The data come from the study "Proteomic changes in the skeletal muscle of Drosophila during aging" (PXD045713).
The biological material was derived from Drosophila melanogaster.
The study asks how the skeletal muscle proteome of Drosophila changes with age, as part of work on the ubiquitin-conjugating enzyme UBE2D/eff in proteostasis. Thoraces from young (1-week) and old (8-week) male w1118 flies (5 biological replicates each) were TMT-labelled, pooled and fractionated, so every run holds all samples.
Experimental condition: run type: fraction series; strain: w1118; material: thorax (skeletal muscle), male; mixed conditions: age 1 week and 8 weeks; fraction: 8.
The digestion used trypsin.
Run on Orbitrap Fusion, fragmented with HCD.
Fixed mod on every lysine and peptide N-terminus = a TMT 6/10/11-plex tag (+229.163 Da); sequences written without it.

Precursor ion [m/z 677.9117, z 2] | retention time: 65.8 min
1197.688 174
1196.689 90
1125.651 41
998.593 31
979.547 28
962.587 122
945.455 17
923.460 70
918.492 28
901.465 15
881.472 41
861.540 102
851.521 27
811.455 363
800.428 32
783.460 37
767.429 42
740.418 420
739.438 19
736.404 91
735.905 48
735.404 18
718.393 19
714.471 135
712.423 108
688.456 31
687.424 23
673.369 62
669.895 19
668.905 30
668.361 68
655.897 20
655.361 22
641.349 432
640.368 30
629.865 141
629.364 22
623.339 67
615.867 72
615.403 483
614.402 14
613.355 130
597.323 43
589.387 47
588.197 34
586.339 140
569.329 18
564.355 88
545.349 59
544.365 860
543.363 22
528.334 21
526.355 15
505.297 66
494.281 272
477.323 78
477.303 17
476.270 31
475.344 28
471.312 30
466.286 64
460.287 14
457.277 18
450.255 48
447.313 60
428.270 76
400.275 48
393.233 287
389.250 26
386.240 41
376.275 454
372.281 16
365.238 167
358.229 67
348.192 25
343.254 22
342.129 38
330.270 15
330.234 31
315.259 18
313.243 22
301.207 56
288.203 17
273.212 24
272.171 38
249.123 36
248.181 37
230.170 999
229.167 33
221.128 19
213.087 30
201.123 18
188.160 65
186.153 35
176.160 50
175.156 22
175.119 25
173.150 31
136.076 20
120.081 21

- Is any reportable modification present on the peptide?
  The answer is no.

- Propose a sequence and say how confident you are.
  YTFVAPAK [99%]

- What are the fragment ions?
  120.081 → imm. F
136.076 → imm. Y
221.128 → int. TF-CO
230.170 → tag ion
249.123 → int. TF
348.192 → int. TFV
365.238 → a1
376.275 → y1
393.233 → b1
447.313 → y2
466.286 → a2
476.270 → b2-H2O
494.281 → b2
526.355 → y3-H2O
544.365 → y3
613.355 → a3
615.403 → y4
623.339 → b3-H2O
641.349 → b3
668.905 → parent-H2O++
712.423 → a4
714.471 → y5
740.418 → b4
783.460 → a5
811.455 → b5
861.540 → y6
962.587 → y7
979.547 → b7

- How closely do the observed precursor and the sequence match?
  The deviation from the calculated m/z of 677.9104 is +1.9 ppm.

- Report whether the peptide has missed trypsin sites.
  No missed cleavages.

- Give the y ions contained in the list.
  y1, y2, y3, y4, y5, y6 and y7.

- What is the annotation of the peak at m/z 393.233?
  The peak at m/z 393.233 is assigned to b1, which represents the first residue (Y), charge 1+.